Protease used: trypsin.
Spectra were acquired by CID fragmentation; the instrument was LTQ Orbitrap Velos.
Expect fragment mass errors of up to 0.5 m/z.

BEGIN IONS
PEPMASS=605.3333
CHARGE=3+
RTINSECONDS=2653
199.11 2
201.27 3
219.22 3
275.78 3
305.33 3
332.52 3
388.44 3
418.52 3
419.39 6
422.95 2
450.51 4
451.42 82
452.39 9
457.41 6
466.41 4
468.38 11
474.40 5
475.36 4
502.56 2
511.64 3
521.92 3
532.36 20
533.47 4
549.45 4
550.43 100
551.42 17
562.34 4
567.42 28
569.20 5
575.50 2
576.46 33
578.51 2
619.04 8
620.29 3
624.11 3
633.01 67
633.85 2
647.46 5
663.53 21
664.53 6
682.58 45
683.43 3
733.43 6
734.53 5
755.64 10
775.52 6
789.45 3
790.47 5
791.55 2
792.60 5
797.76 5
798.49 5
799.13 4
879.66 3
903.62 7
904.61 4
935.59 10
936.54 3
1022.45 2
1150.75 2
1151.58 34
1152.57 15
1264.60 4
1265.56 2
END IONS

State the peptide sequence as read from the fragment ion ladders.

The precursor ion at m/z 605.3333 carries charge 3+, so its neutral mass is 1812.978 Da.

y series, reading in from the C-terminus, initial value water plus a proton (19.018):
y1 451.42: +432.40 = K(+304.21)
y2 550.43: +99.01 = V
y3 663.53: +113.10 = L/I
y4 792.60: +129.07 = E
y5 879.66: +87.06 = S
Final y -> MH+: 934.33 = a gap, not read here

We read the b series from the N-terminus, starting from a proton (1.007):
b1 419.39: +418.38 = N with the terminal +304.21
b2 532.36: +112.97 = L/I
b3 647.46: +115.10 = D
b5 935.59: +288.13 = possibly C(+57.02) + Q (order not shown)
b7 1151.58: +215.99 = possibly D + T, or E + S (order not shown)
b8 1264.60: +113.02 = L/I
What remains between the final b ion and the whole peptide (MH+, less water)? 531.37 = possibly K(+304.21) + V (order not shown)

Together the steps give [+304.2054]-NLD<288.13>SELVK[+304.2054], with each open stretch written as its mass. Any L could be I.

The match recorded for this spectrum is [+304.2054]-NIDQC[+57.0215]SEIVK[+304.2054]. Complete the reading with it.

The gap of 288.13 is QC[+57.0215], calculated 288.089.
Calculated mass 1812.987 Da; observed 1812.978 Da.

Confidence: 0.99
Fragment ions: 451.42 -> y1, 550.43 -> y2, 275.78 -> y2++, 663.53 -> y3, 792.60 -> y4, 879.66 -> y5, 419.39 -> b1, 532.36 -> b2, 647.46 -> b3, 935.59 -> b5, 468.38 -> b5++, 1151.58 -> b7, 576.46 -> b7++, 1264.60 -> b8, 633.01 -> b8++, 682.58 -> b9++, 567.42 -> b7-H2O++, 452.39 -> y1 isotope, 551.42 -> y2 isotope, 664.53 -> y3 isotope, 936.54 -> b5 isotope, 1152.57 -> b7 isotope, 1265.56 -> b8 isotope